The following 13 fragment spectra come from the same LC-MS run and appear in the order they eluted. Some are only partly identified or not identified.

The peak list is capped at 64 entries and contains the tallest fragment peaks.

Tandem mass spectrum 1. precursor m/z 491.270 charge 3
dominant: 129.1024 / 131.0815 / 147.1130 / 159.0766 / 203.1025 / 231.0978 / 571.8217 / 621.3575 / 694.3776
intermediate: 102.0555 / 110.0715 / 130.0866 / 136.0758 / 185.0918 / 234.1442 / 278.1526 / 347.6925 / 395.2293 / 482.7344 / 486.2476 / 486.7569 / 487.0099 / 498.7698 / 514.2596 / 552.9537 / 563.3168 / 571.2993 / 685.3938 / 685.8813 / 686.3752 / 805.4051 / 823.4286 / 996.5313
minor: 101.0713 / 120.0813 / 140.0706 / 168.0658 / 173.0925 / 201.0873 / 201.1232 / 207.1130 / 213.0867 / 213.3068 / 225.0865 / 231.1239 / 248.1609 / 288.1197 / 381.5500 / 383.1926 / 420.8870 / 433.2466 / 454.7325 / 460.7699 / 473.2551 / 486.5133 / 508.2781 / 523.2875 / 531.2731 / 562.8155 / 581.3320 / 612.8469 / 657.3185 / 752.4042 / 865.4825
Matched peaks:
- 147.1130: y1
- 278.1526: y2
- 523.2875: y9++
- 571.8217: y10++
- 381.5500: y10+++
- 621.3575: y11++
- 685.8813: y12++
- 231.0978: b2
- 129.1024: y1-H2O
- 130.0866: y1-NH3
- 562.8155: y10-H2O++
- 563.3168: y10-NH3++
- 612.8469: y11-NH3++
- 213.0867: b2-H2O
- 203.1025: a2
- 383.1926: internal-EVPG
- 102.0555: imm E
Candidates, best first:
  TEVPGPRSKELMK (confidence 0.98)
Elemental formula: C63H110N18O20S
Calculated mass: 1470.7864 Da
Matched intensity: 47%
From protein: 4-aminobutyrate aminotransferase, mitochondrial (Abat, P61922)

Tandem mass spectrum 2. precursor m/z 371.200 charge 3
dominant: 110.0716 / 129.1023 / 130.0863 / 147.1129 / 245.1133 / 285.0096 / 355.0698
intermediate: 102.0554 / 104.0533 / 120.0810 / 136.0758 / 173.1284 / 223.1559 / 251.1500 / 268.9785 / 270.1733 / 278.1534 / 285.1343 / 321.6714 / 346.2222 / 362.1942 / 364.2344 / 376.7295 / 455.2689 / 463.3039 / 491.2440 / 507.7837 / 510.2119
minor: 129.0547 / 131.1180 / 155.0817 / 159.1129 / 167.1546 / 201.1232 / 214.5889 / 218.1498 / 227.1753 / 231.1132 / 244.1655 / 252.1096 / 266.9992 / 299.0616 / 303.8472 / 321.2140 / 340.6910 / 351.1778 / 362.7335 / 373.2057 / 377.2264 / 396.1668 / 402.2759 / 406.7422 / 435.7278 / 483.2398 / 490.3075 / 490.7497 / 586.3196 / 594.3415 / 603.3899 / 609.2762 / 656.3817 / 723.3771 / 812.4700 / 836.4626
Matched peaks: none made
Candidates, best first: unidentified

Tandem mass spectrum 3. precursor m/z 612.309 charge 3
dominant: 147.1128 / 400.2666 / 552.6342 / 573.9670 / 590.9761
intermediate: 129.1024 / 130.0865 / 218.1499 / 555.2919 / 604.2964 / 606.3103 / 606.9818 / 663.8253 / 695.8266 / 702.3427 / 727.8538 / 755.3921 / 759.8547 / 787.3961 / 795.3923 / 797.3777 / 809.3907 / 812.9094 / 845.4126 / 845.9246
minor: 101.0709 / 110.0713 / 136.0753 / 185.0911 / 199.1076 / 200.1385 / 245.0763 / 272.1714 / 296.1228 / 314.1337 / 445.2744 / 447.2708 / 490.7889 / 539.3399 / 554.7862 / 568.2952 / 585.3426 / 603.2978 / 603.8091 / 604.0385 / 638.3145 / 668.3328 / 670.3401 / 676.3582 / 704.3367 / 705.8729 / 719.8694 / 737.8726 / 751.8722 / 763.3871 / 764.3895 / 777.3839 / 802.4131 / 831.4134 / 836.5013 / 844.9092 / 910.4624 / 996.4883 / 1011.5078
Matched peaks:
- 147.1128: y1
- 218.1499: y2
- 445.2744: y4
- 573.9670: y14+++
- 314.1337: b3
- 638.3145: b10++
- 695.8266: b11++
- 759.8547: b12++
- 809.3907: b13++
- 844.9092: b14++
- 129.1024: y1-H2O
- 130.0865: y1-NH3
- 200.1385: y2-H2O
- 296.1228: b3-H2O
- 185.0911: a2
- 590.9761: precursor-CH4SO+++
- 606.3103: precursor-H2O+++
- 101.0709: imm Q
- 136.0753: imm Y
- 845.4126: b14++ isotope
Candidates, best first:
  DPTRIYRM[Oxidation]PEDQVAK (confidence 0.90)
Elemental formula: C78H127N23O26S
Calculated mass: 1833.9043 Da
Matched intensity: 42%
From protein: Neurofascin (Nfasc, Q810U3)

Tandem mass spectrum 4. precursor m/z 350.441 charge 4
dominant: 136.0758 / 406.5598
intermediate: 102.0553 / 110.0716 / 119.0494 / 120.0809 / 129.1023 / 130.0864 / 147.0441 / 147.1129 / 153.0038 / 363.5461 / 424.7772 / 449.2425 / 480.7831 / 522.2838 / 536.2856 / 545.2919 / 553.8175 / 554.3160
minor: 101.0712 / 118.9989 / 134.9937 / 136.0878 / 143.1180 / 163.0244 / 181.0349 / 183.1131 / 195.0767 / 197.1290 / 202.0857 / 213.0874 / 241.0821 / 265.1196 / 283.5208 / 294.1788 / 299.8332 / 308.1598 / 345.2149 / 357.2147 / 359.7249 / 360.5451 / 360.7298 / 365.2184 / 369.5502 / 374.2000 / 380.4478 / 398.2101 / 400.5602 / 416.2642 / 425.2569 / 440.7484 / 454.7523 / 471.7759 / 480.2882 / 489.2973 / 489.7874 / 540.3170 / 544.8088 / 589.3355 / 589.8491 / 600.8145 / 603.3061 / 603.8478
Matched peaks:
- 147.1129: y1
- 424.7772: y6++
- 283.5208: y6+++
- 489.2973: y7++
- 553.8175: y8++
- 369.5502: y8+++
- 545.2919: b8++
- 129.1023: y1-H2O
- 130.0864: y1-NH3
- 359.7249: y5-NH3++
- 416.2642: y6-NH3++
- 480.2882: y7-H2O++
- 480.7831: y7-NH3++
- 544.8088: y8-H2O++
- 536.2856: b8-H2O++
- 265.1196: a2
- 102.0553: imm E
- 136.0758: imm Y
Candidates, best first:
  YEEEIRRLYK (confidence 0.80)

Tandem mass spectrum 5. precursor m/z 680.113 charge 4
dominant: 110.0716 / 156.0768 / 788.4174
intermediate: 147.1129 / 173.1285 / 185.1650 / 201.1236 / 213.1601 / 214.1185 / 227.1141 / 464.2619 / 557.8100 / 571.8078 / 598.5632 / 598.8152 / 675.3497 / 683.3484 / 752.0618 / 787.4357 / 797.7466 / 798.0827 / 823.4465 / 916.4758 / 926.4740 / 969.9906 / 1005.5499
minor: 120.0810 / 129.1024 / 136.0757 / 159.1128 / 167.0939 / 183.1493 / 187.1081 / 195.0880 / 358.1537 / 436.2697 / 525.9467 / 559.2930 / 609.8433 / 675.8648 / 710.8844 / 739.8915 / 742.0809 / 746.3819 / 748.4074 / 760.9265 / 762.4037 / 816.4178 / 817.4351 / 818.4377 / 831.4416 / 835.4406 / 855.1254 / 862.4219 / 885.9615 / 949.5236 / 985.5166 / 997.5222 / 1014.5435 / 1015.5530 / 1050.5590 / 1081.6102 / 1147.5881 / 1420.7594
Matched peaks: none made
Candidates, best first: no peptide assigned

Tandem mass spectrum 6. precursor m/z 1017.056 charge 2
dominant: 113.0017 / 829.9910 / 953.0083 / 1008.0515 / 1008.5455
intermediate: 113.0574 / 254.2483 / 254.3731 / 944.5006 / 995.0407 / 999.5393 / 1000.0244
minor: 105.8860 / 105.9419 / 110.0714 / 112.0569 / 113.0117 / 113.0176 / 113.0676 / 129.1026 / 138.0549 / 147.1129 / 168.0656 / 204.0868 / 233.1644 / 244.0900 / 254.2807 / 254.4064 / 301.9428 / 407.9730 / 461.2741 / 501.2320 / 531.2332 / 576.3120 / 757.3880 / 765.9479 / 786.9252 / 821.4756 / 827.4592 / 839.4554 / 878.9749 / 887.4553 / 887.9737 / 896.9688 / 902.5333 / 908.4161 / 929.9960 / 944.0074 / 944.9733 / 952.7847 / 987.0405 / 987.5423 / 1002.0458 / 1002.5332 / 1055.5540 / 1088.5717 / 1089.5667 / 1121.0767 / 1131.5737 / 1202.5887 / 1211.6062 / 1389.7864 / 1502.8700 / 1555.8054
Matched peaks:
- 147.1129: y1
- 461.2741: y4
- 902.5333: y8
- 1389.7864: y12
- 1502.8700: y13
- 829.9910: y14++
- 531.2332: b5
- 1131.5737: b10
- 786.9252: b14++
- 887.4553: b16++
- 944.0074: b17++
- 129.1026: y1-H2O
- 821.4756: y14-NH3++
- 1555.8054: b14-NH3
- 1008.0515: precursor-H2O++
- 1008.5455: precursor-NH3++
- 944.5006: b17++ isotope
Candidates, best first:
  GMADRIISMRTQLVSNLK (confidence 0.90)
Elemental formula: C85H153N27O26S2
Calculated mass: 2032.0922 Da
Matched intensity: 42%
From protein: Aspartate aminotransferase, mitochondrial (Got2, P05202)

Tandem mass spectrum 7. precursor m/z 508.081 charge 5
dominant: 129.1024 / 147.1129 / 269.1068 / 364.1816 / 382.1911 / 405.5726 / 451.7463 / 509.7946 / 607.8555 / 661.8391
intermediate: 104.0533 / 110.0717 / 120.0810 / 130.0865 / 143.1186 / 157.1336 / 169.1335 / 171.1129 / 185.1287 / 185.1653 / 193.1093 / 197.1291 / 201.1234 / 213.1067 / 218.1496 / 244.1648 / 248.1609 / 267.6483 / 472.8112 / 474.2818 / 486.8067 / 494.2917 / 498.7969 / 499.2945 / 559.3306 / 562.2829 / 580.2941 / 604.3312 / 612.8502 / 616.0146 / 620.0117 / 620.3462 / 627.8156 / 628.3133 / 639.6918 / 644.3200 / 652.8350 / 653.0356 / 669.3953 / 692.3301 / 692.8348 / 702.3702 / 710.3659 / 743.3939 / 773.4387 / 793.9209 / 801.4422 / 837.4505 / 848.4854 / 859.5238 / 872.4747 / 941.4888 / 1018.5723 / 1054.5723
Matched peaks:
- 147.1129: y1
- 218.1496: y2
- 474.2818: y8++
- 1018.5723: y9
- 509.7946: y9++
- 559.3306: y10++
- 607.8555: y11++
- 405.5726: y11+++
- 620.0117: y17+++
- 653.0356: y18+++
- 269.1068: b2
- 382.1911: b3
- 580.2941: b5
- 604.3312: b11++
- 661.8391: b12++
- 710.3659: b13++
- 129.1024: y1-H2O
- 130.0865: y1-NH3
- 201.1234: y2-NH3
- 364.1816: b3-H2O
- 562.2829: b5-H2O
- 652.8350: b12-H2O++
- 143.1186: internal-VA-CO
- 169.1335: internal-PV-CO
- 171.1129: internal-VA
- 197.1291: internal-PV
- 104.0533: imm M
- 110.0717: imm H
- 120.0810: imm F
- 620.3462: y17+++ isotope
Candidates, best first:
  HMLPTVLRMAGDPVANVRFNVAK (confidence 0.99)
Elemental formula: C112H186N34O29S2
Calculated mass: 2535.3566 Da
Matched intensity: 57%
From protein: Serine/threonine-protein phosphatase 2A 65 kDa regulatory subunit A alpha isoform (Ppp2r1a, Q76MZ3)

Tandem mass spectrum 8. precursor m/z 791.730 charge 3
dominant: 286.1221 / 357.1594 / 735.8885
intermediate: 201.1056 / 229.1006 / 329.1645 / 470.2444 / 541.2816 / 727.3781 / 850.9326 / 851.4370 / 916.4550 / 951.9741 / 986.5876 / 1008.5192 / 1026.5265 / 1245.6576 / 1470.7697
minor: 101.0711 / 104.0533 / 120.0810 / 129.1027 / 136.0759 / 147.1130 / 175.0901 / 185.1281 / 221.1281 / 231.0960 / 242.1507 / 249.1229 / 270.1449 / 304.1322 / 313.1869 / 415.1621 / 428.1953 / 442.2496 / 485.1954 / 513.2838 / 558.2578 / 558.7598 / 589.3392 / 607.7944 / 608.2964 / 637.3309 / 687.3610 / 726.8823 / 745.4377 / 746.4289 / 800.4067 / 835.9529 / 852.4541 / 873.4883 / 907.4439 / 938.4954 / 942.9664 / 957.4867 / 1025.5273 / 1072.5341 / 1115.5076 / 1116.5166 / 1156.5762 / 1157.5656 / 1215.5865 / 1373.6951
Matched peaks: none made
Candidates, best first: not identified

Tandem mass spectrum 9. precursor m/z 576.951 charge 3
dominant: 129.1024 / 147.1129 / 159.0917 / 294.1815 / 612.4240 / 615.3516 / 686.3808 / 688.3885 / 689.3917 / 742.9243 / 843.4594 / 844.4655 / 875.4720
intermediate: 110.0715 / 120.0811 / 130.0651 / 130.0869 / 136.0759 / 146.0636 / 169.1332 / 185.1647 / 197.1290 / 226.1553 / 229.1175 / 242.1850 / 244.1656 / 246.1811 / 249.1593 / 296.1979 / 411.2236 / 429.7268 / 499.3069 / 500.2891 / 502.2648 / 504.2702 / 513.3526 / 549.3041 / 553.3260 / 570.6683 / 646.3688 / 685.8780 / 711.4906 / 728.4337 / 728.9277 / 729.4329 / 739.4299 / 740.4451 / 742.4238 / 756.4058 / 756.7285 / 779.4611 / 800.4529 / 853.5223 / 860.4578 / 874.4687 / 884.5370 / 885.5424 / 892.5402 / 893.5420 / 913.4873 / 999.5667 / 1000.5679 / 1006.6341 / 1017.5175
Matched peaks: none made
Candidates, best first: unassigned

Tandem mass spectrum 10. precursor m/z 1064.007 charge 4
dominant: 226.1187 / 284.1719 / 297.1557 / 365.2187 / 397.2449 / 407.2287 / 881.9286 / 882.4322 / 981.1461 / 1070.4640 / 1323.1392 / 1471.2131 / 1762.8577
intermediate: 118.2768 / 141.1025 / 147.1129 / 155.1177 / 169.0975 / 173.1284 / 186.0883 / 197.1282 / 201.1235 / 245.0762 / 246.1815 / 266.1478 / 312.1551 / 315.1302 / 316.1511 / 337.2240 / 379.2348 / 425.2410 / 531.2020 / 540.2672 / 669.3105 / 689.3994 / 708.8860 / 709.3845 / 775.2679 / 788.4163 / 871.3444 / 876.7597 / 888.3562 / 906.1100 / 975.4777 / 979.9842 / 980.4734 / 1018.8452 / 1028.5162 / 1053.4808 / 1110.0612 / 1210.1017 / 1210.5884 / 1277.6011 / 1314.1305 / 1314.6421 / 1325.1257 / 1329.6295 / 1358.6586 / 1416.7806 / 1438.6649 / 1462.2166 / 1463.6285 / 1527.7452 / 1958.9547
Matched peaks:
- 147.1129: y1
- 284.1719: y2
- 708.8860: y12++
- 1110.0612: y19++
- 1210.1017: y21++
- 1323.1392: y23++
- 882.4322: y23+++
- 1358.6586: y24++
- 906.1100: y24+++
- 1471.2131: y26++
- 981.1461: y26+++
- 1527.7452: y27++
- 1018.8452: y27+++
- 312.1551: b3
- 425.2410: b4
- 540.2672: b5
- 669.3105: b6
- 1070.4640: b10
- 1314.1305: y23-H2O++
- 1462.2166: y26-H2O++
- 407.2287: b4-H2O
- 197.1282: a2
- 397.2449: a4
- 141.1025: internal-AP-CO
- 169.0975: internal-AP
- 173.1284: internal-IS-CO
- 186.0883: internal-NA
- 201.1235: internal-IS
- 226.1187: internal-PQ
- 245.0762: internal-DE
- 297.1557: internal-PQA
- 315.1302: internal-ENA
- 316.1511: internal-SID
- 709.3845: y12++ isotope
- 1314.6421: y23-H2O++ isotope
Candidates, best first:
  [Gln->pyro-Glu]-QISIDESENAELPQAPEAENSTEELEPSPPLRQLEDHK (confidence 0.90)
Elemental formula: C180H282N48O71
Calculated mass: 4251.9931 Da
Matched intensity: 66%
From protein: Isoform 3 of Inositol 1,4,5-trisphosphate-gated calcium channel ITPR1 (Itpr1, P11881-3)

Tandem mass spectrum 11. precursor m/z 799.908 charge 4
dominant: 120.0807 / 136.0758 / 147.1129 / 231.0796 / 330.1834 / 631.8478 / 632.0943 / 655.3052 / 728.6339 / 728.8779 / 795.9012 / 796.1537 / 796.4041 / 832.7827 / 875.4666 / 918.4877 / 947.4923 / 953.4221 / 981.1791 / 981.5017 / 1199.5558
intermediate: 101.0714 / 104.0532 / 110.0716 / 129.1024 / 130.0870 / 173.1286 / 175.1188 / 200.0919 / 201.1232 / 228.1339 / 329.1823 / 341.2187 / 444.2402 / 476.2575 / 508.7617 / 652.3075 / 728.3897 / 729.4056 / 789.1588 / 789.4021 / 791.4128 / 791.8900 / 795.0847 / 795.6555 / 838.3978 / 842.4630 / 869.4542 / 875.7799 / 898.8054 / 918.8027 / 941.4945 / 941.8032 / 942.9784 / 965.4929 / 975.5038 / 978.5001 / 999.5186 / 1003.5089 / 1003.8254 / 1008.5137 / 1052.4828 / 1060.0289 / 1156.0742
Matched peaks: none made
Candidates, best first: unassigned

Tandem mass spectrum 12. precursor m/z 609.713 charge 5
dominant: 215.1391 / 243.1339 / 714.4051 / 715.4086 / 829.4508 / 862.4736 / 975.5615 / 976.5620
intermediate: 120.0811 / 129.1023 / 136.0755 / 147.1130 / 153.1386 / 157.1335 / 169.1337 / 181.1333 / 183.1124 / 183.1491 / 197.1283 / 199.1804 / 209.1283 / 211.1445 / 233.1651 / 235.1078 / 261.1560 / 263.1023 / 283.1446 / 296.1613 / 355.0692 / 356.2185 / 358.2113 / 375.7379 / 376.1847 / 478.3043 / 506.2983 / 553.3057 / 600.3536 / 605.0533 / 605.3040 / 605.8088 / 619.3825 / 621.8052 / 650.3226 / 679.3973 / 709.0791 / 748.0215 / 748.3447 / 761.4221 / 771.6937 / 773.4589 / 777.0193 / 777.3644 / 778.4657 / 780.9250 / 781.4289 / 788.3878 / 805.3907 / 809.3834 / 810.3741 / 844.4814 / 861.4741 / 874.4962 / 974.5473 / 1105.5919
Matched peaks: none made
Candidates, best first: unidentified

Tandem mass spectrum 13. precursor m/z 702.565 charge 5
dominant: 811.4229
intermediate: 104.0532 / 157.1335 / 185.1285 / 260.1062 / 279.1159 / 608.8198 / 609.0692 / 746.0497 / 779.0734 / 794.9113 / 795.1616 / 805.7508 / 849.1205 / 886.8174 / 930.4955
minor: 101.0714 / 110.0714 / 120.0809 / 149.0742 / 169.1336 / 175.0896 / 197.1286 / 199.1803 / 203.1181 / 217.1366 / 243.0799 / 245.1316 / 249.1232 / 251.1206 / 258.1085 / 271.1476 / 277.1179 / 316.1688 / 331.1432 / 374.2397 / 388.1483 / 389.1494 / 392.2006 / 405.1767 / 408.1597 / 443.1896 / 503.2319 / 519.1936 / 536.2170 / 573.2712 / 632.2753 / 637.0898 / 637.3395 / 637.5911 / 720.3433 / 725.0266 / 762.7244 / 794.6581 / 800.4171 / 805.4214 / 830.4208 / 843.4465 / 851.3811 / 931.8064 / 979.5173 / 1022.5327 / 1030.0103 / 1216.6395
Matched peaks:
- 374.2397: y3
- 746.0497: y20+++
- 779.0734: y21+++
- 1216.6395: y22++
- 811.4229: y22+++
- 849.1205: y23+++
- 886.8174: y24+++
- 930.4955: y25+++
- 979.5173: y26+++
- 1022.5327: y27+++
- 185.1285: b2
- 316.1688: b3
- 573.2712: b5
- 720.3433: b6
- 851.3811: b7
- 157.1335: a2
- 169.1336: internal-PV-CO
- 197.1286: internal-PV
- 217.1366: internal-MI-CO
- 245.1316: internal-MI
- 249.1232: internal-EF-CO
- 251.1206: internal-FM-CO
- 258.1085: internal-QE
- 260.1062: internal-MQ
- 277.1179: internal-EF
- 279.1159: internal-FM
- 331.1432: internal-AMQ
- 389.1494: internal-MQE
- 392.2006: internal-FMI
- 405.1767: internal-QEF
- 408.1597: internal-EFM
- 536.2170: internal-MQEF
- 101.0714: imm Q
- 104.0532: imm M
- 110.0714: imm H
- 120.0809: imm F
Candidates, best first:
  LAMQEFMILPVGASSFREAMRIGAEVYHNLK (confidence 0.90)
Elemental formula: C157H250N42O43S3
Calculated mass: 3507.7829 Da
Matched intensity: 68%

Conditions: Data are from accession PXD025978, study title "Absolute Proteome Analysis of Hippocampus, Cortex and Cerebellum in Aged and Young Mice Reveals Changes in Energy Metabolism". Sample species: Mus musculus. Sample conditions: strain: C57BL/10J; extract: SDS lysate, MED FASP LysC and trypsin digest. Enzymatic digestion was performed using trypsin. Spectra were acquired by HCD fragmentation; the instrument was Q Exactive HF.